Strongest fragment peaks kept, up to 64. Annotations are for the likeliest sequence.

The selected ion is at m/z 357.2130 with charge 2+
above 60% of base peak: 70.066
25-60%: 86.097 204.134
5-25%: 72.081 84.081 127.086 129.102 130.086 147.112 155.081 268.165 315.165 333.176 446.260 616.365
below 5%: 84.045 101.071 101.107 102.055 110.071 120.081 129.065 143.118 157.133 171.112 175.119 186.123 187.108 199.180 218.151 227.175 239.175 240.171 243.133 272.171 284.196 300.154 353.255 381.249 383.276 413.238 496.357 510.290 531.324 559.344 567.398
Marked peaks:
70.066	immonium P
84.045	immonium E-H2O
84.081	immonium K-NH3
86.097	immonium L/I
101.107	immonium K
102.055	immonium E
127.086	a2
129.102	y1-H2O
130.086	y1-NH3
143.118	internal GL-CO
147.112	y1
155.081	b2
171.112	internal GL
186.123	y2-H2O
187.108	y2-NH3
199.180	internal LL-CO
204.134	y2
227.175	internal LL
240.171	a3
243.133	internal LE
268.165	b3
284.196	internal GLL
300.154	internal LEG
315.165	y3-H2O
333.176	y3
353.255	a4
381.249	b4
413.238	internal GLLE
446.260	y4
510.290	b5
559.344	y5
616.365	y6
Call: PGLLEGK - firm
Modified residues: none
Molecular formula: C32H56N8O10
Theoretical neutral mass: 712.4119 Da
Backbone bonds with an ion: 6 of 6
Protein: Enoyl-[acyl-carrier-protein] reductase [NADH] (RAM_25150, A0A9R0NZJ6)
Protein positions: 2-8
Species: Amycolatopsis mediterranei
Measured neutral mass: 712.411 Da

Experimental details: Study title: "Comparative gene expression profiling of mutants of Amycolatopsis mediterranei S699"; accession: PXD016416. The sample derives from Amycolatopsis mediterranei S699. The sample: material: cells. The digestion used trypsin. Analysis was carried out on Q Exactive.